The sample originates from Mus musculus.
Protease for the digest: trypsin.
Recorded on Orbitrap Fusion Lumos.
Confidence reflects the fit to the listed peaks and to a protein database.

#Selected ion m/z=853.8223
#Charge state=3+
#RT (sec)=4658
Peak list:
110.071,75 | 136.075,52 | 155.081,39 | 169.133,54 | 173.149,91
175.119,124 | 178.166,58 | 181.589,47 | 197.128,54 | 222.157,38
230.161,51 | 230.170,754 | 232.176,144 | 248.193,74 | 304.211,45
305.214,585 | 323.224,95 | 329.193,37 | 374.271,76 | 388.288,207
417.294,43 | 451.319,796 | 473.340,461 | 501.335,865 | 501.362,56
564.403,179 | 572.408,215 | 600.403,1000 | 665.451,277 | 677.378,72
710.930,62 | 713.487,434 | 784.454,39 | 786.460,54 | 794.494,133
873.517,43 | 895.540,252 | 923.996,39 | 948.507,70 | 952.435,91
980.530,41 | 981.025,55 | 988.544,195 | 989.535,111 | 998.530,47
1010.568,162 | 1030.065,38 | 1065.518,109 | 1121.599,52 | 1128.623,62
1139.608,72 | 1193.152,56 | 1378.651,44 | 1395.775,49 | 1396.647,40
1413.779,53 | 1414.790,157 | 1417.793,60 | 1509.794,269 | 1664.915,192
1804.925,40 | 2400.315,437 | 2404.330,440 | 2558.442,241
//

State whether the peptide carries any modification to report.
Reportable modification: yes; a TMTpro tag on the N-terminus, carbamidomethylation on C5, a TMTpro tag on K7 and a TMTpro tag on K14.

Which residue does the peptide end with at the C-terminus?
K (lysine).

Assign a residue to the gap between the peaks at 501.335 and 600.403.
They sit 99.068 apart, and that matches valine (V) (residue mass 99.068).

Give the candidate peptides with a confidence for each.
[+304.2071]-PVVIC[+57.0215]DK[+304.2071]EDTETIK[+304.2071]
Confidence: 0.99

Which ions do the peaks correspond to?
* 600.403 = b3
* 501.335 = b2
* 451.319 = y1
* 305.214 = tag ion
* 473.340 = a2
* 713.487 = b4
* 665.451 = y3
* 895.540 = y5
* 572.408 = a3
* 988.544 = b6
* 1664.915 = b9
* 564.403 = y2
* 1010.568 = y6
* 794.494 = y4
* 374.271 = a1
* 677.378 = internal-DK[+304.2071]E
* 1139.608 = y7
* 710.930 = b7++
* 981.025 = y11++ isotope
* 786.460 = y8++
* 1121.599 = y7-H2O
* 998.530 = b12++
* 873.517 = b5
* 980.530 = y11++
* 923.996 = y10++
* 1030.065 = y12++